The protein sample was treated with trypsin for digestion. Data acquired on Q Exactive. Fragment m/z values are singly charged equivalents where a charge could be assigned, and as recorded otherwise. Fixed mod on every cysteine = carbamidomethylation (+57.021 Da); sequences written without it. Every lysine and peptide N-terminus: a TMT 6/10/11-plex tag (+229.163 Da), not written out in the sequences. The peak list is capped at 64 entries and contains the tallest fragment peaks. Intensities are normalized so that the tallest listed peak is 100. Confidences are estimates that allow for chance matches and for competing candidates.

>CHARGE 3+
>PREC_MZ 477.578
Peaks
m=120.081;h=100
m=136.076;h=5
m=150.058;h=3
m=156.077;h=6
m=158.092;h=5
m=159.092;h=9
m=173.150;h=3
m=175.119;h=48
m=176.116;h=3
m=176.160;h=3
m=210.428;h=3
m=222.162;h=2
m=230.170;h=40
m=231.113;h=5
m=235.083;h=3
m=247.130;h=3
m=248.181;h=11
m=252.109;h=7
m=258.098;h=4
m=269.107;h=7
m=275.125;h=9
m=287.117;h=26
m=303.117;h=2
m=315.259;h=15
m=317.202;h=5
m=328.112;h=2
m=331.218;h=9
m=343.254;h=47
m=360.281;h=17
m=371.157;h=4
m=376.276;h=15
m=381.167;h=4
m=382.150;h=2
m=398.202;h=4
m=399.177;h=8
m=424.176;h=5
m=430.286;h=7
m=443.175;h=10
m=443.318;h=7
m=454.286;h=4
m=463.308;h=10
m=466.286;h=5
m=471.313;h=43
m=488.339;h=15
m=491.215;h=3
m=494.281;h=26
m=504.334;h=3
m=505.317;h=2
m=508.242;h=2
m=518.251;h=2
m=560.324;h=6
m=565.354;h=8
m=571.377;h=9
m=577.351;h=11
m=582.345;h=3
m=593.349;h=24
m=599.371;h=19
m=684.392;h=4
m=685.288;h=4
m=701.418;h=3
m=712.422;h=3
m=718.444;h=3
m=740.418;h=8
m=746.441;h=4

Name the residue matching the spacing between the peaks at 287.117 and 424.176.
Observed difference: 137.059. Matching residue: histidine (H). Residue mass: 137.059.

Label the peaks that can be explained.
m/z 120.081: imm F
m/z 150.058: y1+
m/z 230.170: tag ion
m/z 247.130: HH-CO internal
m/z 252.109: NH internal
m/z 269.107: y2-H2O+
m/z 275.125: HH internal
m/z 287.117: y2+
m/z 315.259: a1+
m/z 343.254: b1+
m/z 399.177: FNH internal
m/z 424.176: y3+
m/z 443.318: a2+
m/z 454.286: b2-NH3+
m/z 471.313: b2+
m/z 571.377: a3+
m/z 582.345: b3-NH3+
m/z 599.371: b3+
m/z 685.288: y5+
m/z 718.444: a4+
m/z 746.441: b4+

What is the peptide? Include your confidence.
LQQFFNHHM
Reliability: very strong
Not ruled out: none close

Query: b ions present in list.
b1, b2, b3 and b4.

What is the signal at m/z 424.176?
The signal at m/z 424.176 is annotated y3+: the last 3 residues (HHM), charge 1+.

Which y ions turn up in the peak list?
y1, y2, y3 and y5.

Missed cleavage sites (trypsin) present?
No missed cleavages.